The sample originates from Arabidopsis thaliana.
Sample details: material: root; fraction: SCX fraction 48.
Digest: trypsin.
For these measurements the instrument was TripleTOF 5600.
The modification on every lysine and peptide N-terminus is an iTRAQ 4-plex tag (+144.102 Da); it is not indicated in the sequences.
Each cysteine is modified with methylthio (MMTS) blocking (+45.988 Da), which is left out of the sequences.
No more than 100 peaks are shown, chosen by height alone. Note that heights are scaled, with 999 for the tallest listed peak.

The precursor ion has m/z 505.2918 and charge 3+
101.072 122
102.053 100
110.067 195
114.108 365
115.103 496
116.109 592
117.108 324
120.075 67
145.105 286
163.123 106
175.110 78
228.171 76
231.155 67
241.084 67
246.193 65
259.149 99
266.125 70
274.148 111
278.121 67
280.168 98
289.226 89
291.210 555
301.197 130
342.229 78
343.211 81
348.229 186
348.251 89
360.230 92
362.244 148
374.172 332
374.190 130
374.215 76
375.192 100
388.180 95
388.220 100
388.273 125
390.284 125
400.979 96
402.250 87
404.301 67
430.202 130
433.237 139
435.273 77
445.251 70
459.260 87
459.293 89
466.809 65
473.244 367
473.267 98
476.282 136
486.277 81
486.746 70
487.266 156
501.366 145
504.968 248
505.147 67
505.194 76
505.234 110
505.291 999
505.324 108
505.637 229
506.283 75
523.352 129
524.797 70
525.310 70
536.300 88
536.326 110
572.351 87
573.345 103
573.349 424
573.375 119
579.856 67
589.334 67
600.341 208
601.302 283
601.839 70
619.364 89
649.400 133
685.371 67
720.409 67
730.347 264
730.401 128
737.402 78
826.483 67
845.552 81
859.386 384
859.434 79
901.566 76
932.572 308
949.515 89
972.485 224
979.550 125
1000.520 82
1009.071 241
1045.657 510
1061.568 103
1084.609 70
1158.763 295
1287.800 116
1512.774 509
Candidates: {"ENVLHQITSGK": "90%"}
Modifications: only the fixed ones
Elemental formula: C60[13C]6H112N18[15N]2O20
Calculated mass: 1512.8504 Da
Mass error: +2.1 ppm
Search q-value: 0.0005
Order not fixed by the main ion series: N2-V3, S9-G10
Explained peaks:
291.210,y1
435.273,y3
536.326,y4
649.400,y5
274.148,b1
487.266,b3
600.341,b4
737.402,b5
433.237,b6^2
1061.568,b8-H2O
459.260,a3
572.351,a4
505.291,prec^3
101.072,immonium Q
114.108,reporter ion
115.103,reporter ion
116.109,reporter ion
117.108,reporter ion